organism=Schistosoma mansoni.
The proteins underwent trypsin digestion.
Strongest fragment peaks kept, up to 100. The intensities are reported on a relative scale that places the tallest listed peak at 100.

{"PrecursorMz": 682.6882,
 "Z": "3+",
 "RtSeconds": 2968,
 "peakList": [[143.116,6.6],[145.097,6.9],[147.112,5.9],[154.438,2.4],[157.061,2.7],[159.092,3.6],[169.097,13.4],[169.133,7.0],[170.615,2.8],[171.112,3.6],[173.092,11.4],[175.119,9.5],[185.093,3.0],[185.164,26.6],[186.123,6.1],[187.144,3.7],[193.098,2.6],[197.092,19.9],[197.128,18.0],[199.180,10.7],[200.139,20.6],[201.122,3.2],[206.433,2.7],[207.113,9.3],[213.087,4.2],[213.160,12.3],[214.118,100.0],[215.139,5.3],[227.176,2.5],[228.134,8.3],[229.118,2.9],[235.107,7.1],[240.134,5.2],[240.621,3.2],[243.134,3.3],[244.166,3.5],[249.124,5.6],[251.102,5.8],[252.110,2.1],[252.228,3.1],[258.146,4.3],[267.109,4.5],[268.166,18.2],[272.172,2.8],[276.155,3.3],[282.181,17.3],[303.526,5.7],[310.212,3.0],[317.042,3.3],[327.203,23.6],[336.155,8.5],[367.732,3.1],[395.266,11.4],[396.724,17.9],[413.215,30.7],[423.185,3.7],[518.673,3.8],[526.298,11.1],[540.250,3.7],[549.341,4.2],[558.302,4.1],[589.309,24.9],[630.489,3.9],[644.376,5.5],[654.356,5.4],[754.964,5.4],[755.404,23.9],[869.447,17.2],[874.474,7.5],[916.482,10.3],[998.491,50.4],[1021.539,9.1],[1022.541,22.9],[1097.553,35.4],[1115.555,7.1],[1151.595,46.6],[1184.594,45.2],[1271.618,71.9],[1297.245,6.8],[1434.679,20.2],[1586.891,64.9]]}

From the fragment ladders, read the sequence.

Given a precursor m/z of 682.6882 and a charge of 3+, the neutral mass equals 2045.043 Da.

From a start of water plus a proton (19.018), the y ions read from the C-terminal end:
y1 147.112: +128.094 = K
y2 276.155: +129.043 = E
y3 413.215: +137.060 = H
y4 526.298: +113.083 = L/I
y5 654.356: +128.058 = Q
y6 755.404: +101.048 = T
y7 869.447: +114.043 = N
y8 998.491: +129.044 = E
y9 1097.553: +99.062 = V
y10 1184.594: +87.041 = S
y11 1271.618: +87.024 = S
y12 1434.679: +163.061 = Y
MH+ - last y ion: 611.37 = a gap that this step does not resolve

b series from the N-terminal end, starting value H+ (1.007):
b2 214.118: +213.111 = a gap that could be G + R, or N + V
b3 327.203: +113.085 = L/I

Given the precursor mass, the b ion at 327.203 and the y ion at 1434.679 break bonds that are 285.18 apart: a gap that this step does not resolve

Combined: [213.111]L[285.18]YSSVENTQLHEK. These steps give only the mass of each gap. I and L are not distinguished.

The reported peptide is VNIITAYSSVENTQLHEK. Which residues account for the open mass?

The gap of 213.111 is VN, calculated 213.111.
The gap of 285.18 is ITA, calculated 285.169.
Peptide mass: 2045.043 Da (calculated).

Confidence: 0.99
Fragment matches:
145.097  int(TA-CO)
147.112  y1
173.092  int(TA)
186.123  a2
187.144  int(IT-CO)
197.092  b2-NH3
197.128  int(IT-H2O)
199.180  int(II-CO)
200.139  int(NI-CO)
201.122  int(VE-CO)
207.113  y3(2+)
214.118  b2
215.139  int(IT)
227.176  int(II)
228.134  int(NI)
229.118  int(VE)
235.107  int(AY)
251.102  int(YS)
258.146  y2-H2O
267.109  int(HE)
276.155  y2
327.203  b3
336.155  int(TAY)
413.215  y3
423.185  int(TAYS)
526.298  y4
654.356  y5
755.404  y6
869.447  y7
998.491  y8
1097.553  y9
1184.594  y10
1271.618  y11
1434.679  y12